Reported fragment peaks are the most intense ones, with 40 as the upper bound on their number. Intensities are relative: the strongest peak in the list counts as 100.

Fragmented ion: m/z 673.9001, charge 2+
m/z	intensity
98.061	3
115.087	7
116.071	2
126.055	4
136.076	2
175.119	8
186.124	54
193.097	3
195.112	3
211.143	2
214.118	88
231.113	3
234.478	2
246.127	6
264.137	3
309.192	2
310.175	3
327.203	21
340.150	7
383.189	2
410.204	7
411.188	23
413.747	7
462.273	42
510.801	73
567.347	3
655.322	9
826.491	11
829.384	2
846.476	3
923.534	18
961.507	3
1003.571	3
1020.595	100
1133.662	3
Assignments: [(175.119, "y1"), (826.491, "y7"), (413.747, "y7++"), (923.534, "y8"), (462.273, "y8++"), (1020.595, "y9"), (510.801, "y9++"), (567.347, "y10++"), (214.118, "b2"), (327.203, "b3"), (1003.571, "y9-NH3"), (309.192, "b3-H2O"), (310.175, "b3-NH3"), (186.124, "a2"), (195.112, "PP internal"), (211.143, "IP internal")]
Proposed peptide: NVIPPPNQALKR, 0.90
Formula: C60H103N19O16; Monoisotopic mass: 1345.7830 Da; Matched intensity: 82%; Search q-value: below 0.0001

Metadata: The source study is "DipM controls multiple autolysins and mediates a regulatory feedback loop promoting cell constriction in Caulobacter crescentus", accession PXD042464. Taxonomy: Caulobacter vibrioides. Recorded for this sample: strain: NA1000 derivative; material: cells; extract: anti-FLAG co-immunoprecipitation after formaldehyde crosslinking. The peptides come from proteins digested with trypsin. For these measurements the instrument was Q Exactive Plus and fragmentation was done by HCD.